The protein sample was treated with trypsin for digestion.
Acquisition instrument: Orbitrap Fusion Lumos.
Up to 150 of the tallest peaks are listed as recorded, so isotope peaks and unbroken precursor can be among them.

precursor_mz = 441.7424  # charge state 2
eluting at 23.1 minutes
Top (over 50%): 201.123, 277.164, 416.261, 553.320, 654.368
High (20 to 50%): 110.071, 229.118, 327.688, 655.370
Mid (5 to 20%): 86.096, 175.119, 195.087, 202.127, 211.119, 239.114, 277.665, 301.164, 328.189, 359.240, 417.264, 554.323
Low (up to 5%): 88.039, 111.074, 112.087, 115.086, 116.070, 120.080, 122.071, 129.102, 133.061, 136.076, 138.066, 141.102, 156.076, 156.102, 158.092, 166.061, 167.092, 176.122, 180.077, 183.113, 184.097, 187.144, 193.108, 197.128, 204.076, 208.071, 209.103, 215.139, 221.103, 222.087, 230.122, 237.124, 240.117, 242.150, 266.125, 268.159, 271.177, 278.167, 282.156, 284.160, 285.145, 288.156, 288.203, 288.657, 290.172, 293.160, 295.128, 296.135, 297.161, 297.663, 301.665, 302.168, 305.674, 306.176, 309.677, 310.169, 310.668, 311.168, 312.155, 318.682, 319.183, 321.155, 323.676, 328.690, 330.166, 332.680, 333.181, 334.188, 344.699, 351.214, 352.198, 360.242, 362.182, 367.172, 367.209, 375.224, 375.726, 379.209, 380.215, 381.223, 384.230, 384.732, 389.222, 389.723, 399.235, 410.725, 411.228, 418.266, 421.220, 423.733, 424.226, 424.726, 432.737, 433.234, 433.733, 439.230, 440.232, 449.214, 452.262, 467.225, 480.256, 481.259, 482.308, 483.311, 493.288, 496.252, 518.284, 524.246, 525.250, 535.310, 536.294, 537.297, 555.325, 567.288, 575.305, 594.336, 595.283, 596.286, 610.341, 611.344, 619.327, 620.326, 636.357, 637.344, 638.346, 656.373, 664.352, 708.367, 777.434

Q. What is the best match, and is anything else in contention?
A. {"DITHGAIR": "almost certain"}

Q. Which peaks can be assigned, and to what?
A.
- 86.10: imm. L/I
- 88.04: a1
- 110.07: imm. H
- 111.07: imm. H isotope
- 112.09: imm. R-NH3
- 158.09: y1-NH3
- 167.09: int(HG-CO)
- 175.12: y1
- 176.12: y1 isotope
- 187.14: int(IT-CO)
- 195.09: int(HG)
- 197.13: int(IT-H2O)
- 201.12: a2
- 202.13: a2 isotope
- 211.12: int(TH-CO)
- 215.14: int(IT)
- 221.10: int(TH-H2O)
- 229.12: b2
- 230.12: b2 isotope
- 239.11: int(TH)
- 240.12: int(TH) isotope
- 242.15: int(GAI)
- 266.13: int(HGA)
- 271.18: y2-NH3
- 277.16: y5++
- 277.67: y5++ isotope
- 278.17: y5++ 2nd isotope
- 288.20: y2
- 296.14: int(THG)
- 312.16: b3-H2O
- 318.68: y6-H2O++
- 319.18: y6-H2O++ isotope
- 327.69: y6++
- 328.19: y6++ isotope
- 328.69: y6++ 2nd isotope
- 330.17: b3
- 334.19: int(ITH-H2O)
- 352.20: int(ITH)
- 359.24: y3
- 360.24: y3 isotope
- 367.17: int(THGA)
- 375.22: y7-H2O++
- 375.73: y7-H2O++ isotope
- 379.21: int(HGAI)
- 384.23: y7++
- 384.73: y7++ isotope
- 399.24: y4-NH3
- 416.26: y4
- 417.26: y4 isotope
- 418.27: y4 2nd isotope
- 432.74: parent-H2O++
- 433.23: parent-NH3++
- 433.73: parent-NH3++ isotope
- 439.23: a4
- 440.23: a4 isotope
- 449.21: b4-H2O
- 467.23: b4
- 496.25: a5
- 524.25: b5
- 525.25: b5 isotope
- 536.29: y5-NH3
- 537.30: y5-NH3 isotope
- 553.32: y5
- 554.32: y5 isotope
- 555.33: y5 2nd isotope
- 567.29: a6
- 595.28: b6
- 596.29: b6 isotope
- 636.36: y6-H2O
- 637.34: y6-NH3
- 638.35: y6-NH3 isotope
- 654.37: y6
- 655.37: y6 isotope
- 656.37: y6 2nd isotope
- 708.37: b7

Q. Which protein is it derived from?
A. Multifunctional fusion protein (secD, A0A2G8I9Q0), residues 825 to 832 (not unique: other genes encoding it, 1).